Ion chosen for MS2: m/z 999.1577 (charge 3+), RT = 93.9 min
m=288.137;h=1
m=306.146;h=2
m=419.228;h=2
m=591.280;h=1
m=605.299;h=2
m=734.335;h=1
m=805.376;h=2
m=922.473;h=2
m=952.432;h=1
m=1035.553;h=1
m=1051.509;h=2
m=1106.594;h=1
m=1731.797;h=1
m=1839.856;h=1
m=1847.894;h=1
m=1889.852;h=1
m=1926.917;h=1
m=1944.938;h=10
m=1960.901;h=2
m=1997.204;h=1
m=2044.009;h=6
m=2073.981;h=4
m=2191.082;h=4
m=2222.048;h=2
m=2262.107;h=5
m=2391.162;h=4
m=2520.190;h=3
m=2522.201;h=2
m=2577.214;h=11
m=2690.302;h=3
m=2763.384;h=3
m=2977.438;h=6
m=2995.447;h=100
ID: FSALGEEAFVPHTETDSAALFALEEWK
ID confidence: firm
Mods: none
Calculated mass: 2994.4287 Da
Error: +7.5 ppm
Marked peaks: {"288.137": "b3-H2O", "306.146": "b3", "419.228": "b4", "591.280": "y4", "605.299": "b6", "734.335": "b7", "805.376": "b8", "922.473": "y7", "952.432": "b9", "1035.553": "y8", "1051.509": "b10", "1106.594": "y9", "1731.797": "b16", "1847.894": "y16", "1889.852": "b18", "1926.917": "y17-H2O", "1944.938": "y17", "1960.901": "b19", "2044.009": "y18", "2073.981": "b20", "2191.082": "y19", "2262.107": "y20", "2391.162": "y21", "2520.190": "y22", "2577.214": "y23", "2690.302": "y24", "2995.447": "precursor"}

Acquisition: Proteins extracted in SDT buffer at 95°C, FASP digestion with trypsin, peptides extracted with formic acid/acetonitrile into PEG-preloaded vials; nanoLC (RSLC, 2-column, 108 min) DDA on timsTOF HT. Proteolysis: trypsin. Analysis was carried out on timsTOF HT.